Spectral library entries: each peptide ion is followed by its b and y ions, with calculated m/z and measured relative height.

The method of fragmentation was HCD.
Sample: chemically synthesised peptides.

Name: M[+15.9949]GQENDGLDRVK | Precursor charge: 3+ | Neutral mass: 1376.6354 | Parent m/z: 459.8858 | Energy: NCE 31
m/z (Th)   I          ion
--------------------------------
147.113    19         y1
201.645    18         y3++
205.064    13         b2
246.181    4          y2
259.158    6          y4++
315.700    17         y5++
333.123    15         b3
344.211    72         y6++
401.725    24         y7++
402.282    24         y3
458.746    29         y8++
462.165    6          b4
517.309    100        y4
523.267    32         y9++
587.297    13         y10++
615.807    58         y11++
630.393    34         y5
687.415    51         y6
802.442    14         y7
916.485    7          y8
1045.527   6          y9

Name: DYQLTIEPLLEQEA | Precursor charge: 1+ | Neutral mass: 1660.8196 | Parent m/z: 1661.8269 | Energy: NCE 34
m/z (Th)   I          ion
--------------------------------
219.098    4          y2
279.098    19         b2
347.156    16         y3
407.156    70         b3
476.199    8          y4
520.240    32         b4
589.283    11         y5
621.288    33         b5
734.372    8          b6
799.420    100        y7
863.415    14         b7
928.462    9          y8
1073.551   3          b9

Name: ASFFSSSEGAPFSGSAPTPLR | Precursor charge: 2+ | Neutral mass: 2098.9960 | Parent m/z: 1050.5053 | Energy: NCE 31
m/z (Th)   I          ion
--------------------------------
159.076    2          b2
175.119    6          y1
306.145    9          b3
385.256    13         y3
453.213    4          b4
540.245    3          b5
565.304    2          y11++
583.356    21         y5
654.393    9          y6
741.425    4          y7
798.447    10         y8
885.479    11         y9
900.373    2          b9
971.411    2          b10
1032.547   4          y10
1129.600   100        y11
1200.637   10         y12
1257.659   31         y13
1386.701   10         y14
1473.733   11         y15
1560.765   10         y16
1647.797   9          y17
1794.866   1          y18

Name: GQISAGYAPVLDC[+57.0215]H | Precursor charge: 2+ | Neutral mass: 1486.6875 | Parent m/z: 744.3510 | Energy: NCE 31
m/z (Th)   I          ion
--------------------------------
156.077    25         y1
186.087    100        b2
299.171    15         b3
316.107    26         y2
386.203    7          b4
431.134    25         y3
457.241    4          b5
514.262    3          b6
544.218    28         y4
643.287    5          y5
677.325    3          b7
740.340    89         y6
748.362    2          b8
811.377    38         y7
974.440    14         y8
1031.462   39         y9
1102.499   15         y10
1189.531   33         y11
1302.615   6          y12

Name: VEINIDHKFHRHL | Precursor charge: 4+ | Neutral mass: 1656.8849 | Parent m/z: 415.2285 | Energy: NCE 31
m/z (Th)   I          ion
--------------------------------
132.102    11         y1
229.118    21         b2
269.161    14         y2
281.664    2          y4++
325.519    7          y7+++
355.198    3          y5++
363.862    1          y8+++
401.556    2          y9+++
411.211    1          b7++
425.262    10         y3
439.571    5          y10+++
456.245    4          b4
477.265    8          y11+++
487.775    55         y7++
545.289    44         y8++
562.321    18         y4
601.831    28         y9++
658.852    100        y10++
709.389    25         y5
837.484    12         y6
974.543    3          y7
1089.570   2          y8

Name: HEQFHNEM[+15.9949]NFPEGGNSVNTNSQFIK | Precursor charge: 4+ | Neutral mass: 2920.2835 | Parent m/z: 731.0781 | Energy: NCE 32
m/z (Th)   I          ion
--------------------------------
147.113    17         y1
227.103    15         b5+++
260.197    7          y2
267.109    7          b2
397.172    5          b6++
407.265    5          y3
444.181    7          b10+++
535.211    20         b8++
592.233    61         b9++
622.356    24         y5
624.585    24         b16+++
665.767    73         b10++
679.295    12         b5
714.294    5          b11++
736.399    22         y6
778.815    20         b12++
807.326    5          b13++
835.836    5          b14++
837.446    22         y7
892.858    15         b15++
936.374    7          b16++
951.489    100        y8
1050.558   17         y9
1183.458   5          b9
1330.527   32         b10